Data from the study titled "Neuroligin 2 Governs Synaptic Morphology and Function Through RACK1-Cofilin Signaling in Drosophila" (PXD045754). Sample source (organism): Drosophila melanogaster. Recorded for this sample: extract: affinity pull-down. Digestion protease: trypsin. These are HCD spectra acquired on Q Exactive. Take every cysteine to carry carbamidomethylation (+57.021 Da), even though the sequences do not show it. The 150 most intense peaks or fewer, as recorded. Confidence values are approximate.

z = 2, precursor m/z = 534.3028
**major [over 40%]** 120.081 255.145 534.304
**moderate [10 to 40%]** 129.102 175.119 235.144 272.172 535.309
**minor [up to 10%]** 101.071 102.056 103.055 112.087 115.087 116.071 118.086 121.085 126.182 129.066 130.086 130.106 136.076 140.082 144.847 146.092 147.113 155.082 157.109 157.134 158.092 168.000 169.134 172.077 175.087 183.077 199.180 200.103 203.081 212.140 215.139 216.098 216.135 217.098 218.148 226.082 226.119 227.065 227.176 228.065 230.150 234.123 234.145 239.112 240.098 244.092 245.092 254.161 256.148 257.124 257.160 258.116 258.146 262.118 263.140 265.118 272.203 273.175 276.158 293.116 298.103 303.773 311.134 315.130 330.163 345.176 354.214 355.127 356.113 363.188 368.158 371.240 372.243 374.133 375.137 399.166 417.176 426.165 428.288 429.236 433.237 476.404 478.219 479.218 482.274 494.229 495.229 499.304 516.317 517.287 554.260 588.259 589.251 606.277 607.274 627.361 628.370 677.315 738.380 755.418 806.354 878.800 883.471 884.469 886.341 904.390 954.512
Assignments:
  175.119 y1 +R
  371.240 y3 +PV
  499.304 y4 +Q
  627.361 y5 +Q
  755.418 y6 +Q
  883.471 y7 +Q
  954.512 y8 +A
  157.109 y1-H2O
  158.092 y1-NH3
  257.160 y2-NH3
  354.214 y3-NH3
  482.274 y4-NH3
  738.380 y6-NH3
  157.134 a2
  534.304 prec++
  101.071 Imm-Q
  112.087 Imm-R-NH3
  372.243 y3 isotope
  628.370 y5 isotope
  884.469 y7 isotope
Peptide: IAQQQQPVR (prob. 90%)
Modifications: none
Mass error: +2.5 ppm
Explained intensity: 30%
Bond coverage: 7 of 8
Neutral mass: 1066.591 Da
Residues whose order the peaks leave open: P7-V8
Probably mixed in: FNEAQDESK (2+, m/z 534.24): y1 147.113, y2 234.145, b2 262.118, y3 363.188, y5 606.277, y6 677.315, y7 806.354